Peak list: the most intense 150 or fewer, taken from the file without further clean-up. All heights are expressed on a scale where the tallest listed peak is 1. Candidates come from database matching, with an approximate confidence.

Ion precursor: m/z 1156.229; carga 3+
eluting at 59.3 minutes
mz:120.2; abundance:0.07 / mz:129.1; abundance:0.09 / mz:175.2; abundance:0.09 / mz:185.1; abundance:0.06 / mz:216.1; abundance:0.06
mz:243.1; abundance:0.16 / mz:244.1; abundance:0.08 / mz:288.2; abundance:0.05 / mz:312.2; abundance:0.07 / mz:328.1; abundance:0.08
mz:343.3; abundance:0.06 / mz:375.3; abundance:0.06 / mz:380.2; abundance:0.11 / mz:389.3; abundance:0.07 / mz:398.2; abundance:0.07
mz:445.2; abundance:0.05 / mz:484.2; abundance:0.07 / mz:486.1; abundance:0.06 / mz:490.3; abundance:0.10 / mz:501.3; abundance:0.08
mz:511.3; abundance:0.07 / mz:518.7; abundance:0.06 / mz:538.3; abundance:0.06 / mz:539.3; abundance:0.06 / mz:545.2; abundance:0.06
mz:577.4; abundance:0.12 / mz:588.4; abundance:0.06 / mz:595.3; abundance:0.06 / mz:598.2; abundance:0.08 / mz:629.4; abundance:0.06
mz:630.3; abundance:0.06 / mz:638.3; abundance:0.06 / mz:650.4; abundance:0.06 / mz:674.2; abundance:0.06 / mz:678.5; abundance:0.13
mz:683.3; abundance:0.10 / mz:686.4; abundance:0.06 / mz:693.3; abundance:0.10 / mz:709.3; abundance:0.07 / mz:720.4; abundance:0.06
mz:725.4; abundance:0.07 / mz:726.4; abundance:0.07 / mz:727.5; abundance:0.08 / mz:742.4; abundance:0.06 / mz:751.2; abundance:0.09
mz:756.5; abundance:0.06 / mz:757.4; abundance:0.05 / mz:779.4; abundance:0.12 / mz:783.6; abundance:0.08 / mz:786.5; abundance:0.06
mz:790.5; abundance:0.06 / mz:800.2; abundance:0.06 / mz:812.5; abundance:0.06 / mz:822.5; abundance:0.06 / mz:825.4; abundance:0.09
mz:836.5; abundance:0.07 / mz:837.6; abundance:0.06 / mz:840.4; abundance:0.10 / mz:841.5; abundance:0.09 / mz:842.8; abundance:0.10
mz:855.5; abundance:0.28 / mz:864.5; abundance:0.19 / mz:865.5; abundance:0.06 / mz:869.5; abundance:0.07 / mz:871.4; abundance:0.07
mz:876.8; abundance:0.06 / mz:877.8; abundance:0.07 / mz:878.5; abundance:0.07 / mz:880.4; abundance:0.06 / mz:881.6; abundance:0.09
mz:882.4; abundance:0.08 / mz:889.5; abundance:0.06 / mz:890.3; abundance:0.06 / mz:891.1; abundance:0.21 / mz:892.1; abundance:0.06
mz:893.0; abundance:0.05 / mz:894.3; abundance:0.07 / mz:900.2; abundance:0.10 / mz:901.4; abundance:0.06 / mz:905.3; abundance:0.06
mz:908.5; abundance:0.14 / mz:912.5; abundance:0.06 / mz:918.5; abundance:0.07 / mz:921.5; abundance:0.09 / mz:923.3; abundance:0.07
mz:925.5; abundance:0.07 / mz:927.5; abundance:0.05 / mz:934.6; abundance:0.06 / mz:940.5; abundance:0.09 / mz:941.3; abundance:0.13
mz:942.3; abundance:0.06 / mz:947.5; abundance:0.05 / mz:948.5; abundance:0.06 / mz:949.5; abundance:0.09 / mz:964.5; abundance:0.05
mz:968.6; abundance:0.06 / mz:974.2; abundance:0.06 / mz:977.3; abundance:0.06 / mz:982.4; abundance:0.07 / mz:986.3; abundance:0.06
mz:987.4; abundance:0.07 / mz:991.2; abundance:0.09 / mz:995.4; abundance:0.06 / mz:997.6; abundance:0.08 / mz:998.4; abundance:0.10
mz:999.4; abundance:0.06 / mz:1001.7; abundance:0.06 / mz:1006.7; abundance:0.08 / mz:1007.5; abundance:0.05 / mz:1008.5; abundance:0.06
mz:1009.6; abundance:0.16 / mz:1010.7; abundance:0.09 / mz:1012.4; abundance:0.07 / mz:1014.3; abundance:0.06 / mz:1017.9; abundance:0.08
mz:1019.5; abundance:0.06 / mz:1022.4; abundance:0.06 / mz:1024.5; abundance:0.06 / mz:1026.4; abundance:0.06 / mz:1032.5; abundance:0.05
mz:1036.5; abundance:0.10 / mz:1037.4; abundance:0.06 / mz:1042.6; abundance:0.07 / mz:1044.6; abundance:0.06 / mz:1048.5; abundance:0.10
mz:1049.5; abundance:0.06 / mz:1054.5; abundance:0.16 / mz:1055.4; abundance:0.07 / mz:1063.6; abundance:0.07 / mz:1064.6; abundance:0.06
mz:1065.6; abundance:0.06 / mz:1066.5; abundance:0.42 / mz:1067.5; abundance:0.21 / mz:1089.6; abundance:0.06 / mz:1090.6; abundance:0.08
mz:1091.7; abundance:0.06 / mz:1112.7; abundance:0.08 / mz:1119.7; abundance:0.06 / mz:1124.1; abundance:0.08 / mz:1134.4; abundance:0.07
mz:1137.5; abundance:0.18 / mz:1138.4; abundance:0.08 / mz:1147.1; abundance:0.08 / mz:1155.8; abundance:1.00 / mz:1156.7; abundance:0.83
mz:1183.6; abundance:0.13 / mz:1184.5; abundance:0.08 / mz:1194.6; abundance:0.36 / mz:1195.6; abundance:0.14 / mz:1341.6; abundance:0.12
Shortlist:
* HNQPSEFTIESLENTAVDLFGAGTETTSTTLR	secure
PTMs: none | Molecular formula: C148H232N40O56 | Cleavages seen: 22 of 31 | Residues the ladder does not order: H1-Q3, P4-E6, S11-L12, E13-T15, A16-V17, D18-L19
Peaks accounted for: 120.2 [F immonium], 175.2 [y1], 288.2 [y2], 380.2 [b3], 389.3 [y3], 490.3 [y4], 577.4 [y5], 678.5 [y6], 693.3 [b6], 779.4 [y7], 840.4 [b7], 864.5 [b15^2+], 891.1 [b16-18^2+], 908.5 [y8], 941.3 [b8], 942.3 [b8 iso1], 949.5 [b17^2+], 1009.6 [y9], 1010.7 [y9 iso1], 1042.6 [y20^2+], 1054.5 [b9], 1055.4 [b9 iso1], 1063.6 [b19^2+], 1066.5 [y10], 1067.5 [y10 iso1], 1137.5 [y11], 1138.4 [y11 iso1], 1183.6 [b10], 1184.5 [b10 iso1], 1194.6 [y12], 1195.6 [y12 iso1], 1341.6 [y13]

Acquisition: Sample conditions: run type: standard; material: synthetic tryptic peptide pool. Which instrument and fragmentation? Orbitrap Fusion ETD and HCD. Expect fragment mass errors of up to 0.5 m/z. Source: synthetic peptides.